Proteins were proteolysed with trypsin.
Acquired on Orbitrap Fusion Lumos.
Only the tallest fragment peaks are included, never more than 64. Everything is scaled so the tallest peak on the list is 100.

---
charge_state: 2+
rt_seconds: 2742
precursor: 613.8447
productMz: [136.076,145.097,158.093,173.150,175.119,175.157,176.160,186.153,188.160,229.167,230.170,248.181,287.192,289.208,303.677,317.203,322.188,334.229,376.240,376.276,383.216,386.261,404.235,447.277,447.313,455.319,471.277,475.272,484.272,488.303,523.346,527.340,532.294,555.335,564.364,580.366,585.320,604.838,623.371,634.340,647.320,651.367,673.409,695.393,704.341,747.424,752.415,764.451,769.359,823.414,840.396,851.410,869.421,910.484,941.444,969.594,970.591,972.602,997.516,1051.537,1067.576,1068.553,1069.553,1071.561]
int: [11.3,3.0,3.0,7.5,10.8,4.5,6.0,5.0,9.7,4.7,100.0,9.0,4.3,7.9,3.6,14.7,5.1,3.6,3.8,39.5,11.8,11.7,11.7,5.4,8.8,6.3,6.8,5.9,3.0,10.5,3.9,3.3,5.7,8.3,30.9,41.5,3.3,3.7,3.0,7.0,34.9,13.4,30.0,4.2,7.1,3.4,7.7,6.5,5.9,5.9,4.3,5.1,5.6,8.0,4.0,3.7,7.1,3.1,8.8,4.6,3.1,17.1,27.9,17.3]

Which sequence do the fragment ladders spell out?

Precursor neutral mass is 1225.675 Da (m/z 613.8447, charge state 2+).

y series, C-terminal end first, starting from the mass of water plus a proton (19.018):
y1 376.276: +357.258 = K(+229.16)
y2 523.346: +147.070 = F
y3 580.366: +57.020 = G
y4 695.393: +115.027 = D
y5 752.415: +57.022 = G
y7 910.484: +158.069 = a mass that would fit A + S, or G + T
From the end of the y ladder to the whole peptide (MH+): 316.20 = S with the terminal +229.16

b-ion series, N-terminus onward, starting at 1.007 (a proton):
b1 317.203: +316.196 = S with the terminal +229.16
b2 404.235: +87.032 = S
b3 475.272: +71.037 = A
b4 532.294: +57.022 = G
b5 647.320: +115.026 = D
b6 704.341: +57.021 = G
b7 851.410: +147.069 = F
Interval from the last b ion to the full peptide (MH+ less H2O): 357.26 = K(+229.16)

It matches (+229.16)-SSAGDGFK(+229.16), which is 1225.671 Da by calculation.

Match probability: 99%
Ions assigned: cleaved tag (230.170), y3 (580.366), y1 (376.276), b5 (647.320), b1 (317.203), b2 (404.235), y7 (910.484), a1 (289.208), y5 (752.415), b6 (704.341), b3 (475.272), a7 (823.414), b4 (532.294), a3 (447.277), b7 (851.410), y4 (695.393), y2 (523.346), a2 (376.240), precursor-H2O++ (604.838)